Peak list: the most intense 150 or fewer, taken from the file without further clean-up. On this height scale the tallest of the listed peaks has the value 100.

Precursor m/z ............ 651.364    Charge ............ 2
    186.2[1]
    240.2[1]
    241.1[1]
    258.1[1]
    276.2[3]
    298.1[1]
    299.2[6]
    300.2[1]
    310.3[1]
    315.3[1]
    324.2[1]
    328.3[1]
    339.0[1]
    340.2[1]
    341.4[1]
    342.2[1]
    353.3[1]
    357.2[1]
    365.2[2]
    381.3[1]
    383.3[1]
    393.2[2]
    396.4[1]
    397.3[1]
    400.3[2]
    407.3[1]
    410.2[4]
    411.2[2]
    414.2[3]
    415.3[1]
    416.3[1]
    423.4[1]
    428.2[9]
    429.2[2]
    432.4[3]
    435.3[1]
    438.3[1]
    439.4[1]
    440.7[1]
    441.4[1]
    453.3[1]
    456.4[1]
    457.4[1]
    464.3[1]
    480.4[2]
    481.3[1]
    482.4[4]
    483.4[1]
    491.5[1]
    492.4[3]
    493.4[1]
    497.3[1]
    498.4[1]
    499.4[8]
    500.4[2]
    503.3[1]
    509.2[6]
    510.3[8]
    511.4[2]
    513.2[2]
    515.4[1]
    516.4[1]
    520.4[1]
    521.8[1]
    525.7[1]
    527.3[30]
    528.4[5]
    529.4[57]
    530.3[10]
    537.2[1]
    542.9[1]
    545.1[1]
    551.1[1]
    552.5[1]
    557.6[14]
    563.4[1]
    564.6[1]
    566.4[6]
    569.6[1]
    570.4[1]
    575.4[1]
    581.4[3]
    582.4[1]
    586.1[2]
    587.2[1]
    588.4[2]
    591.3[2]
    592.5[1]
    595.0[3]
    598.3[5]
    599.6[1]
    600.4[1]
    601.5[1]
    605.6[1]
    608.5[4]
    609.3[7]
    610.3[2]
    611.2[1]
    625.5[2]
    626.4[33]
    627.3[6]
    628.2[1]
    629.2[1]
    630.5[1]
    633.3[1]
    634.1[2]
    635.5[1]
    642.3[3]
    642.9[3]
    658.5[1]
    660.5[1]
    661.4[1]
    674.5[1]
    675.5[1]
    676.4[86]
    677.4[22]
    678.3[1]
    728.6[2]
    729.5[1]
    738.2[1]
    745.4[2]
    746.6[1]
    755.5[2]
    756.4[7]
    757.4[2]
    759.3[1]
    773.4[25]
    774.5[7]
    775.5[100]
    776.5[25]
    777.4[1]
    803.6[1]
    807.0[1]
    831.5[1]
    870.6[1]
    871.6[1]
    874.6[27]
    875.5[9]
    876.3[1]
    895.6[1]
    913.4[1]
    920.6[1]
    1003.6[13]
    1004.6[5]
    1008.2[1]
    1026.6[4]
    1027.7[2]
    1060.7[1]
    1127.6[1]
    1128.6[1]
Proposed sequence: LGQEVVFPGVTR - 0.99
Mods: none; Elemental formula: C59H96N16O17; Calculated monoisotopic mass: 1300.7139 Da; Cleavages seen: 9 of 11; Precursor neutral mass: 1300.713 Da
Matched peaks:
- 276.2: y(2)
- 299.2: b(3)
- 410.2: b(4)-H2O
- 414.2: y(4)-H2O
- 415.3: y(4)-H2O M+1
- 428.2: b(4)
- 429.2: b(4) M+1
- 432.4: y(4)
- 499.4: a(5)
- 509.2: b(5)-H2O
- 510.3: b(5)-NH3
- 511.4: b(5)-NH3 M+1
- 527.3: b(5)
- 528.4: b(5) M+1
- 529.4: y(5)
- 530.3: y(5) M+1
- 557.6: y(10)-H2O++
- 566.4: y(10)++
- 595.0: y(11)++
- 598.3: a(6)
- 608.5: b(6)-H2O
- 609.3: b(6)-NH3
- 610.3: b(6)-NH3 M+1
- 626.4: b(6)
- 627.3: b(6) M+1
- 676.4: y(6)
- 677.4: y(6) M+1
- 745.4: a(7)
- 756.4: b(7)-NH3
- 773.4: b(7)
- 774.5: b(7) M+1
- 775.5: y(7)
- 776.5: y(7) M+1
- 874.6: y(8)
- 875.5: y(8) M+1
- 1003.6: y(9)
- 1004.6: y(9) M+1
- 1026.6: b(10)
- 1027.7: b(10) M+1

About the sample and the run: Protease: trypsin. Instrument and fragmentation method: LTQ Orbitrap Velos, CID. MS2 resolution: low (0.5 m/z tolerance).